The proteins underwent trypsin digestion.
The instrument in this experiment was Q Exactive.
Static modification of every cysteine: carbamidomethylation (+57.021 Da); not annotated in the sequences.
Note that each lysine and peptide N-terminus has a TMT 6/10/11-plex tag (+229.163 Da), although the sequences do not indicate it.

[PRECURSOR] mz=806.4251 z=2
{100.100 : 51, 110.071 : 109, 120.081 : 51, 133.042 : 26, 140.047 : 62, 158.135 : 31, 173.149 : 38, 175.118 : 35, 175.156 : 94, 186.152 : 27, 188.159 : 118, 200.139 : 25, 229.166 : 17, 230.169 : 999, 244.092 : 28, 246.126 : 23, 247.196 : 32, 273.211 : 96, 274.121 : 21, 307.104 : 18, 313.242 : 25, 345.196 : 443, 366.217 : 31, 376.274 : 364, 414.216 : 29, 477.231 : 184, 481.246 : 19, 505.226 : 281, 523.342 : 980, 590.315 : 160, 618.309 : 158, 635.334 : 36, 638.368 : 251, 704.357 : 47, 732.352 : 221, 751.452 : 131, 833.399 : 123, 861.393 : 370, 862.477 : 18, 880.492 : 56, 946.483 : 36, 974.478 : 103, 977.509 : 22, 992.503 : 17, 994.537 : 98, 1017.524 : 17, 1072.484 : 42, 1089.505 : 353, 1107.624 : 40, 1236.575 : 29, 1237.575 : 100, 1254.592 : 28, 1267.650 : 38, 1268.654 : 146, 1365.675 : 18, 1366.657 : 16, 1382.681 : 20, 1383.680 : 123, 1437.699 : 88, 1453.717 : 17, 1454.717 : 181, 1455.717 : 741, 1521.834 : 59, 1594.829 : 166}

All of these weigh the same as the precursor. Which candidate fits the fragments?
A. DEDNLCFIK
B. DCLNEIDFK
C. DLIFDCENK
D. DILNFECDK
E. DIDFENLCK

Choose B, DCLNEIDFK. Tally of matched b and y ions: 4 for A, 16 for B, 4 for C, 4 for D and 4 for E.

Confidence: 99%
Peak annotations: 120.081 (imm(F)) | 133.042 (imm(C(cam))) | 230.169 (cleaved tag) | 244.092 (int NE) | 246.126 (int CL-CO) | 274.121 (int CL) | 345.196 (b1) | 376.274 (y1) | 477.231 (a2) | 505.226 (b2) | 523.342 (y2) | 590.315 (a3) | 618.309 (b3) | 638.368 (y3) | 704.357 (a4) | 732.352 (b4) | 751.452 (y4) | 833.399 (a5) | 861.393 (b5) | 862.477 (y5-H2O) | 880.492 (y5) | 946.483 (a6) | 974.478 (b6) | 977.509 (y6-NH3) | 994.537 (y6) | 1072.484 (b7-NH3) | 1089.505 (b7) | 1107.624 (y7) | 1236.575 (b8) | 1267.650 (y8)